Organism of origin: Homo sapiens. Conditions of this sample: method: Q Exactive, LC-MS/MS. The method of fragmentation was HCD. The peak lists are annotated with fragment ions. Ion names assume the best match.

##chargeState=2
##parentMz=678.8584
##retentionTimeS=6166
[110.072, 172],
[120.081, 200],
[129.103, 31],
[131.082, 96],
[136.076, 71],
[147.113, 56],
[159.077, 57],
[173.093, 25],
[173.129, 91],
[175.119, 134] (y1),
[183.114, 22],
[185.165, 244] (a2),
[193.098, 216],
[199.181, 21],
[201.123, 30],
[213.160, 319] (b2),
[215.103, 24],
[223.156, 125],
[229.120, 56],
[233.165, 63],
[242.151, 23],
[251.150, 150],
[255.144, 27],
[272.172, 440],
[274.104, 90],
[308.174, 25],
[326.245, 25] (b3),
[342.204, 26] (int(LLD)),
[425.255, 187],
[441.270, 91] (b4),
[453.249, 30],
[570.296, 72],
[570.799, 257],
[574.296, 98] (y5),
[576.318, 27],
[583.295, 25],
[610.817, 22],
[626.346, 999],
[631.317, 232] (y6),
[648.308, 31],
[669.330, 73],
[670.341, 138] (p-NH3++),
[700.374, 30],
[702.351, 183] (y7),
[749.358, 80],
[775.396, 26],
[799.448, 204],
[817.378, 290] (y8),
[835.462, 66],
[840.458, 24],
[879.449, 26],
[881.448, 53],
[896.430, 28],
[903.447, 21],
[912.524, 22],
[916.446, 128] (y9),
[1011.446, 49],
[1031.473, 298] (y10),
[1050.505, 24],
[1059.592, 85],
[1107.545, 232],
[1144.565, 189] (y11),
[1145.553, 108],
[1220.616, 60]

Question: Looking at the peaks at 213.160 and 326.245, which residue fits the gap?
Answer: The gap is 113.085, which matches leucine or isoleucine (L/I), residue mass 113.084.

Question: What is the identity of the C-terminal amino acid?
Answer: Arginine, written R.

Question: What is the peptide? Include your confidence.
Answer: VLLDVDAGPSTNR
Confidence: 0.99

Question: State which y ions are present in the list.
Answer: y1, y5, y6, y7, y8, y9, y10 and y11.

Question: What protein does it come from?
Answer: Formimidoyltransferase-cyclodeaminase (FTCD, O95954), residues 34 to 46.

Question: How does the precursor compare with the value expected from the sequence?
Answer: From the calculated m/z, 678.8595, an error of -1.7 ppm follows.

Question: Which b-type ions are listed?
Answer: b2, b3 and b4.